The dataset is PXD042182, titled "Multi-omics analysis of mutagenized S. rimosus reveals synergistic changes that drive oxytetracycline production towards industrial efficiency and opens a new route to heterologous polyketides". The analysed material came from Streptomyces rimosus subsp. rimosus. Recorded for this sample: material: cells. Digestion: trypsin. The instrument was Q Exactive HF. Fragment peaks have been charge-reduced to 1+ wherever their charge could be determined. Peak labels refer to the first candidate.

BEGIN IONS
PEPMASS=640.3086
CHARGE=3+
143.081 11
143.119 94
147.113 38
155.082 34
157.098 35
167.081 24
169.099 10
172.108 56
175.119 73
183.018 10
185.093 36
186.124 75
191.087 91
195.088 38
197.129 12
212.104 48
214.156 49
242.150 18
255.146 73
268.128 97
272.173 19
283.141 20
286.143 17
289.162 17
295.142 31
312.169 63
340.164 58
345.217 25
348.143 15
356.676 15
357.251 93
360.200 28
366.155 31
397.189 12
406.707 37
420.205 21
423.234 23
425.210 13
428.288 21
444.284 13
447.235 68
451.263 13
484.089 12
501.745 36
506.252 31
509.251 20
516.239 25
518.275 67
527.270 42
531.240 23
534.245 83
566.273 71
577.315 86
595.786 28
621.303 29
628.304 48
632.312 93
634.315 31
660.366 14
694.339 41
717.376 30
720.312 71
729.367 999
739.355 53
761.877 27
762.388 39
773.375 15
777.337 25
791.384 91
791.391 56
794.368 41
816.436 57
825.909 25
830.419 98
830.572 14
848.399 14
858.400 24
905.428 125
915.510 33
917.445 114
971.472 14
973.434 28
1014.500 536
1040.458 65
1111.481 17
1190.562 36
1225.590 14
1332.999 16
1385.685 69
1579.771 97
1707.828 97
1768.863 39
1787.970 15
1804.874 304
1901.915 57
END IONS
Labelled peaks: 175.12 y1 +R | 289.16 y2 +N | 360.20 y3 +A | 447.24 y4 +S | 518.28 y5 +A | 632.31 y6 +N | 729.37 y7 +P | 830.42 y8 +T | 917.45 y9 +S | 1014.50 y10 +P | 1385.69 y14 | 761.88 y15^2+ +H | 1579.77 y16 +G | 825.91 y17^2+ +A | 1707.83 y18 +G | 1804.87 y19 +P | 621.30 y20^3+ +G | 212.10 b3 +GGP | 340.16 b5 +GA | 397.19 b6 +G | 534.25 b7 +H | 720.31 b9 +GE | 777.34 b10 +G | 905.43 b11 +K | 501.75 b12^2+ +P | 1190.56 b14 +ST | 595.79 b14^2+ | 356.68 y7-17^2+ | 406.71 y8-18^2+ | 516.24 b7-18 | 312.17 a5 | 506.25 a7 | 634.32 precursor-18^3+ | 155.08 internal GP | 157.10 internal PS-28 | 167.08 internal PS-18 | 185.09 internal PS | 186.12 internal GK | 195.09 internal GH | 283.14 internal PNA | 286.14 internal PST | 420.21 internal PGAGH
Potential peptides:
* GGPGAGHGEGKPSTPNASANR (prob. 0.99)
PTMs: none | Chemical formula: C77H123N29O29 | Monoisotopic mass: 1917.9041 Da | Mass error: -0.1 ppm | Cleavages seen: 19 of 20 | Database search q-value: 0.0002